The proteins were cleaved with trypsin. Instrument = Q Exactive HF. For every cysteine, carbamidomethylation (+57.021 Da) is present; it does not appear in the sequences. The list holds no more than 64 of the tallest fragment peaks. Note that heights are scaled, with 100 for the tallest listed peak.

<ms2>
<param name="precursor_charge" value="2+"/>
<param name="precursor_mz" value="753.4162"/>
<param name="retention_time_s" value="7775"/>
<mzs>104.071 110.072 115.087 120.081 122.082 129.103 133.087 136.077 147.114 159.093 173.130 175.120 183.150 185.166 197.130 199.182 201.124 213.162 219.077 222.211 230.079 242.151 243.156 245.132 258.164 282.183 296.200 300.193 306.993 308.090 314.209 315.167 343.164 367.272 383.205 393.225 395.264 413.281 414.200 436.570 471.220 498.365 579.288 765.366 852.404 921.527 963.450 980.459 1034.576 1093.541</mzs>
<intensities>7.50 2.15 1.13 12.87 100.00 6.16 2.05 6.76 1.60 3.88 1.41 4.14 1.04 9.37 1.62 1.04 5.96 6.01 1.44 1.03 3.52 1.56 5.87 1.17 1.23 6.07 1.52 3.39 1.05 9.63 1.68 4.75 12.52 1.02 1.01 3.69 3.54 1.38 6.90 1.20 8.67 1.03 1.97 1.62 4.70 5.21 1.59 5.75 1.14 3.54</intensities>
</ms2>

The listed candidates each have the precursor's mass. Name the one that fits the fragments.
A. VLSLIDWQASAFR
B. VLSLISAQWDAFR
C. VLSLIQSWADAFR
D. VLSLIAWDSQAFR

It is C, VLSLIQSWADAFR.

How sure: 0.99
Assigned peaks:
175.120	y1
393.225	y3
579.288	y5
765.366	y6
852.404	y7
980.459	y8
1093.541	y9
213.162	b2
300.193	b3
413.281	b4
963.450	y8-NH3
282.183	b3-H2O
395.264	b4-H2O
185.166	a2
296.200	internal-LSL-H2O
314.209	internal-LSL
120.081	imm F
159.093	imm W